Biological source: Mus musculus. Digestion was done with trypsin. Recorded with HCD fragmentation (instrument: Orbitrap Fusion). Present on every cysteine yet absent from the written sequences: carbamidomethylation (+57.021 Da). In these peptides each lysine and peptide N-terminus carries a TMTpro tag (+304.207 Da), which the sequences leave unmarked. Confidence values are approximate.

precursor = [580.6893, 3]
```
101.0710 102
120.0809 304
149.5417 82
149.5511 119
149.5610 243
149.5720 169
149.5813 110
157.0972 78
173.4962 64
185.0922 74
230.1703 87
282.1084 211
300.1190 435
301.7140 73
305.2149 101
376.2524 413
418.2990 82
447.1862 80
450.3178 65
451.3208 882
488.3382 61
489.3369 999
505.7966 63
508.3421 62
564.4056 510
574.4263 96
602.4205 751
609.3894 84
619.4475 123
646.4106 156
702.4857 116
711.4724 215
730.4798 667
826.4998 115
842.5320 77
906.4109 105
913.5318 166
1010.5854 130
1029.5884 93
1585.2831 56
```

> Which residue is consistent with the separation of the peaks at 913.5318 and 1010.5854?
Measured gap 97.0536 versus residue mass 97.0528: a match to proline (P).

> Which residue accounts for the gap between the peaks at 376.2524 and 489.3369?
Spacing 113.0845 -> leucine or isoleucine (L/I), residue mass 113.0841.

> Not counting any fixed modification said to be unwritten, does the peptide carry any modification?
No, there is none to report.

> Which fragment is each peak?
489.3369 → b2
451.3208 → y1
602.4205 → b3
730.4798 → b4
564.4056 → y2
300.1190 → internal-PSD
376.2524 → b1
120.0809 → imm F
711.4724 → y3
282.1084 → internal-PSD-H2O
913.5318 → y5
1010.5854 → y6
702.4857 → a4
826.4998 → y4
101.0710 → imm Q
305.2149 → cleaved tag
574.4263 → a3
1029.5884 → b7
447.1862 → internal-PSDF
157.0972 → internal-PS-CO
185.0922 → internal-PS
505.7966 → y6²⁺

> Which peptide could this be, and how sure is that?
ALLQPSDFLK (very strong, 99%)

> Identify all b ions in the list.
b1, b2, b3, b4 and b7.